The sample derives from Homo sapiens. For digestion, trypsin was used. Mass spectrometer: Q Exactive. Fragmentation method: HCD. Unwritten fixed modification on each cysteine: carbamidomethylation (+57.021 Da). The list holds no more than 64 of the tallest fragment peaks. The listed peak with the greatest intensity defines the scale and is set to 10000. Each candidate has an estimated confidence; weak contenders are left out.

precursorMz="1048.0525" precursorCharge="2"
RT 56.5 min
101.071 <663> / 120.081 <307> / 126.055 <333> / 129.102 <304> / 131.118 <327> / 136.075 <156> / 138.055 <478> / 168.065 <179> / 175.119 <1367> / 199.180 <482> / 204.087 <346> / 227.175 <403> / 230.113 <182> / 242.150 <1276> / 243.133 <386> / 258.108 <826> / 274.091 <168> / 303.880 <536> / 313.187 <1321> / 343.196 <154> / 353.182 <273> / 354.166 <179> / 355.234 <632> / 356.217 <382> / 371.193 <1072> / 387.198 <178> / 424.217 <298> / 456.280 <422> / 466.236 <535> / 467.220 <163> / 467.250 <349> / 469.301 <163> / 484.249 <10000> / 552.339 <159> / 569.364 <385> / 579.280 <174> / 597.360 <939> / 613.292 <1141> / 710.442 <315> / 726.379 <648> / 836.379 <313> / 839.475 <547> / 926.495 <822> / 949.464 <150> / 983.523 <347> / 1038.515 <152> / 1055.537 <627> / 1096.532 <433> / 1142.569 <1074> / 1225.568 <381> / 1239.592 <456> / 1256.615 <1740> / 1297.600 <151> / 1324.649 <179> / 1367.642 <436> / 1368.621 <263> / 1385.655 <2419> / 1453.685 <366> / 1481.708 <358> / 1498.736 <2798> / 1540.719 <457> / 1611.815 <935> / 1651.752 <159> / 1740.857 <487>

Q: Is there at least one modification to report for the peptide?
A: No.

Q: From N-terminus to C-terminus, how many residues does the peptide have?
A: 18 residues.

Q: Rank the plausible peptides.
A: {"LLQEILENSESLLEPPDR": "99%"}

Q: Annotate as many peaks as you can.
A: y1 175.119 | y3 387.198 | y4 484.249 | y5 613.292 | y6 726.379 | y8 926.495 | y9 1055.537 | y10 1142.569 | y12 1385.655 | y13 1498.736 | y15 1740.857 | b2 227.175 | b3 355.234 | b5 597.360 | b6 710.442 | b7 839.475 | y4-H2O 466.236 | y4-NH3 467.220 | y9-NH3 1038.515 | y12-H2O 1367.642 | y12-NH3 1368.621 | y13-NH3 1481.708 | b4-NH3 467.250 | b11-NH3 1239.592 | a2 199.180 | a5 569.364 | int QE-CO 230.113 | int LQ 242.150 | int EI 243.133 | int QE 258.108 | int LQE-H2O 353.182 | int EIL 356.217 | int LQE 371.193 | imm Q 101.071

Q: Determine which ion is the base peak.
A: m/z 484.249 = y4; the last 4 residues (PPDR), charge 1+.

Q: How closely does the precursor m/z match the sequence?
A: Theory gives m/z 1048.0495; the error is then +2.9 ppm.

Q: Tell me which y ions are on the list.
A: y1, y3, y4, y5, y6, y8, y9, y10, y12, y13 and y15.